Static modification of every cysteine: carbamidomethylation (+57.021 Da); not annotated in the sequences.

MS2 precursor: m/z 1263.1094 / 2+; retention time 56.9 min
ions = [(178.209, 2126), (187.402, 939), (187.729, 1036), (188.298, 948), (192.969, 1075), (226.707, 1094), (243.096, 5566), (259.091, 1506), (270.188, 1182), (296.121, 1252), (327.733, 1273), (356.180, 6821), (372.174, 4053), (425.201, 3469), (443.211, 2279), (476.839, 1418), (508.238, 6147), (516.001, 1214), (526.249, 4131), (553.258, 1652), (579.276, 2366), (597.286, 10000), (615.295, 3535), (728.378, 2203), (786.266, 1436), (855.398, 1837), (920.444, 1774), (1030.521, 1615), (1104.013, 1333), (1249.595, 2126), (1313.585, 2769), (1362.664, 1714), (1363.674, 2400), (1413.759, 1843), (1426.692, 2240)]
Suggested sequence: [Delta:H(2)C(2)]-TDLSTAIEELLTDIENGDKFM[Oxidation]K, probability 40%
Ions assigned:
243.096,b2
259.091,internal-EE
356.180,b3
372.174,internal-IEE
425.201,b4-H2O
443.211,b4
526.249,b5-H2O
597.286,b6-H2O
615.295,b6
728.378,b7
855.398,y7
920.444,y8-CH4SO
1249.595,y11-CH4SO
1313.585,y11
1426.692,y12

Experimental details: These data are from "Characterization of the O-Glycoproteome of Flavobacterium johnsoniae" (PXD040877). organism=Flavobacterium johnsoniae UW101. Experimental condition: strain: UW101; material: soluble fraction; extract: SDS-PAGE gel bands, trypsin digest. Proteins were proteolysed with trypsin. Instrument of acquisition: Orbitrap Fusion Lumos.